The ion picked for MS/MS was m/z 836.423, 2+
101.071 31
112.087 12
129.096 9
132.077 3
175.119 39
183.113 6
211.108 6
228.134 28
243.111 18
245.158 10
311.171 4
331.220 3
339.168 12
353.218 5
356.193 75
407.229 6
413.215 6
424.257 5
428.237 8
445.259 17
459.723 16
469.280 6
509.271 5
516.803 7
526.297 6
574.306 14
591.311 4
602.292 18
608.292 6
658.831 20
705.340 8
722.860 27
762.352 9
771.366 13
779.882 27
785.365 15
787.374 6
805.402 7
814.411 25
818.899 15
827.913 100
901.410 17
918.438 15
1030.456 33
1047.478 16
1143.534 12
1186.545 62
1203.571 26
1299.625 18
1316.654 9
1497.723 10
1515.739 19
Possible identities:
1. LNQIGVENTEENRR, 99%
Matched intensity: 81%
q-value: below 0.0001
Protein match: Fructose-bisphosphate aldolase (ALDOC, A0A8V1AIR0)
Position in protein: 51-64
Species: Gallus gallus
Precursor neutral mass: 1670.831 Da
Order not fixed by the main ion series: N8-E10
Labelled peaks: p-17(2+) = 827.913 | b3 = 356.193 | y10-17 = 1186.545 | y1 = 175.119 | y8-17 = 1030.456 | imm(Q) = 101.071 | b2 = 228.134 | y12(2+) = 722.860 | y13(2+) = 779.882 | y10 = 1203.571 | y11(2+) = 658.831 | y11-17 = 1299.625 | y10(2+) = 602.292 | internal NQ = 243.111 | y7-17 = 901.410 | y3 = 445.259 | y7(2+) = 459.723 | y8 = 1047.478 | y7 = 918.438 | y4 = 574.306 | y13-17(2+) = 771.366 | b3-17 = 339.168 | imm(R-17) = 112.087 | b13 = 1497.723 | y11 = 1316.654 | y3-17 = 428.237 | internal NQIG = 413.215 | b4 = 469.280 | y6-17 = 787.374 | b2-17 = 211.108 | b5 = 526.297 | b5-17 = 509.271 | y2 = 331.220

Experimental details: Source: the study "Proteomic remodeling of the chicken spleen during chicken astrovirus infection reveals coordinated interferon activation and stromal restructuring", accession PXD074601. The sample is from Gallus gallus. Digested with trypsin. Measured on Q Exactive.